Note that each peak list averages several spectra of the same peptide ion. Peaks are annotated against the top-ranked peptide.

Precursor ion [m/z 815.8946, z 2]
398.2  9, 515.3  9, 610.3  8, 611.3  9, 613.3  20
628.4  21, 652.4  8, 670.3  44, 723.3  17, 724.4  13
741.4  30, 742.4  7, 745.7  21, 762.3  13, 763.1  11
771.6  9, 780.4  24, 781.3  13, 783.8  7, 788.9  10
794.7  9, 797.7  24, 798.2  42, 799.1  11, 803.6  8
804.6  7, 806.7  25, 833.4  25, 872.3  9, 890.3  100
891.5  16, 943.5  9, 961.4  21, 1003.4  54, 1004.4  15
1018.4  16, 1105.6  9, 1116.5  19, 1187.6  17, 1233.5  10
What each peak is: 398.2 is y4, 613.3 is y6, 670.3 is y7, 833.4 is y8, 890.3 is y9, 1003.4 is y10, 1116.5 is y11, 1187.6 is y12, 515.3 is b5, 628.4 is b6, 741.4 is b7, 798.2 is b8, 961.4 is b9, 1018.4 is b10, 1105.6 is b11, 1233.5 is b12, 652.4 is y7-H2O, 872.3 is y9-H2O, 610.3 is b6-H2O, 611.3 is b6-NH3, 723.3 is b7-H2O, 780.4 is b8-H2O, 943.5 is b9-H2O, 806.7 is p-H2O²⁺, 742.4 is b7 iso1, 781.3 is b8-H2O iso1, 799.1 is b8 iso1, 1004.4 is y10 iso1
Matches:
1. NDTLAIIGYGSQGHGQ - 99%
Monoisotopic mass: 1629.7747 Da
Cleavages seen: 9 of 15
Protein match: Probable ketol-acid reductoisomerase, mitochondrial (ilv5, P78827)
Protein positions: 84-99
Residues whose order the peaks leave open: N1-L4, G13-Q16

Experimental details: The sample under study is from Schizosaccharomyces pombe. Fragmentation was carried out by CID. Low-resolution MS/MS; allow 0.5 m/z on fragment masses.